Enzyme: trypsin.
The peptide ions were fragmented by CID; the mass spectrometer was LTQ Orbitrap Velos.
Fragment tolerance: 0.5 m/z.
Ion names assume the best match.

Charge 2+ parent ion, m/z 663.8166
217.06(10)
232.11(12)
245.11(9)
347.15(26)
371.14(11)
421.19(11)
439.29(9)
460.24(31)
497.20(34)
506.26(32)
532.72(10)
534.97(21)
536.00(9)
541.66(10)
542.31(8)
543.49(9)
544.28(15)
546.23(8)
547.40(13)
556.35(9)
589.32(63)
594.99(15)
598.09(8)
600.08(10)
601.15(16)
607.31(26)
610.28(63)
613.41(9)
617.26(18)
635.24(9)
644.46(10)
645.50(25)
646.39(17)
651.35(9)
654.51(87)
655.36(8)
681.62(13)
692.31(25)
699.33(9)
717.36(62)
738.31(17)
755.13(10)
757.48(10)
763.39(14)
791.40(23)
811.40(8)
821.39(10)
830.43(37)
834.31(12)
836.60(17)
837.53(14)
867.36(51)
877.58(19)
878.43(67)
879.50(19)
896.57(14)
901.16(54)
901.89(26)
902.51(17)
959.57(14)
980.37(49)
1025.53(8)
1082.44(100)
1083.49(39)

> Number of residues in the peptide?
Residues: 11.

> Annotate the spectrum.
232.11 [y2 +GR]; 347.15 [y3 +D]; 460.24 [y4 +L]; 589.32 [y5 +E]; 717.36 [y6 +Q]; 830.43 [y7 +L]; 959.57 [y8 +E]; 544.28 [y9^2 +Q]; 497.20 [b4]; 610.28 [b5 +L]; 738.31 [b6 +Q]; 867.36 [b7 +E]; 980.37 [b8 +L]; 699.33 [y6-18]; 654.51 [precursor-18^2]

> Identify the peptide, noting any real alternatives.
(-17.03)-QQQELQELDGR
Conf.: 99%